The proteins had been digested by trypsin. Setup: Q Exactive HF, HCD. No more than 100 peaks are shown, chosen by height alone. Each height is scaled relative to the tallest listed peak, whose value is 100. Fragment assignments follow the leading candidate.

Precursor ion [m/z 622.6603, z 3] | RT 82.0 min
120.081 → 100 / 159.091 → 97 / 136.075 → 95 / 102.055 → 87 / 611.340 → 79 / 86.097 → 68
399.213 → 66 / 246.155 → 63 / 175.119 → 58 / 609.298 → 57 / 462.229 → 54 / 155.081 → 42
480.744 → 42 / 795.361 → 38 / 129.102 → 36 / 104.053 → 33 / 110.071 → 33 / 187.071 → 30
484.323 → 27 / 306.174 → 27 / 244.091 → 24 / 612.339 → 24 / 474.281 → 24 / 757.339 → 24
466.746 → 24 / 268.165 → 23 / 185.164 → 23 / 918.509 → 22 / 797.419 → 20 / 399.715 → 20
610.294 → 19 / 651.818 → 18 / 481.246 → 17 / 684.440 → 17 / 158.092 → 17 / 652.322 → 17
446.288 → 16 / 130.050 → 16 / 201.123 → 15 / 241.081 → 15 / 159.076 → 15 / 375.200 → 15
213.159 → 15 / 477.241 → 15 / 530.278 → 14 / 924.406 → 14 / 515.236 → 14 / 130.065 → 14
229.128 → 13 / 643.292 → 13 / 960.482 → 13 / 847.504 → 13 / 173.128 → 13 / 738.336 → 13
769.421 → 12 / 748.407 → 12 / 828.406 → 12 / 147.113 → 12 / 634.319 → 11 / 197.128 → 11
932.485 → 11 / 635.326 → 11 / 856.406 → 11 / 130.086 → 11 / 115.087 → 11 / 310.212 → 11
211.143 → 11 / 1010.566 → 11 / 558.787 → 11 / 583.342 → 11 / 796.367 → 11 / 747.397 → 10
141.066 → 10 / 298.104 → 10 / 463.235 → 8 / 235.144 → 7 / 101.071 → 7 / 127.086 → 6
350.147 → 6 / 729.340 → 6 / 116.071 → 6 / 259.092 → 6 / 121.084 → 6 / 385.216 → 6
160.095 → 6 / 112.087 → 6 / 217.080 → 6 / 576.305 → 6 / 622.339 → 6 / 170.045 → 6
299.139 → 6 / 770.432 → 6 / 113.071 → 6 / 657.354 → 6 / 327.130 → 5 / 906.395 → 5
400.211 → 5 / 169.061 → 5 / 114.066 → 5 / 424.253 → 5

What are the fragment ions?
mz,ion
175.12,y1 +R
484.32,y4 +PLV
684.44,y6 +TV
847.50,y7 +Y
424.25,y7++
1010.57,y8 +Y
400.21,b3 +RGW
515.24,b4 +D
643.29,b5 +Q
757.34,b6 +N
856.41,b7 +V
158.09,y1-NH3
729.34,a6
828.41,a7
310.21,VPL internal
86.10,imm(L/I)
101.07,imm(Q)
112.09,imm(R-NH3)
136.08,imm(Y)
159.09,imm(W)
160.10,imm(W) iso1

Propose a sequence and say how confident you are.
RGWDQNVYYTVPLVR (99%)

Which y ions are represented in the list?
y1, y4, y6, y7 and y8.

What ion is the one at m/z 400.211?
Assignment for m/z 400.211: b3, i.e. the first 3 residues (RGW), charge 1+.

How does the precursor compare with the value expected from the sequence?
Expected m/z 622.6601; deviation +0.4 ppm.

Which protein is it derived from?
NIPSNAP domain-containing protein (NIPSNAP1, A0ABI7ZCK1), residues 300 to 314.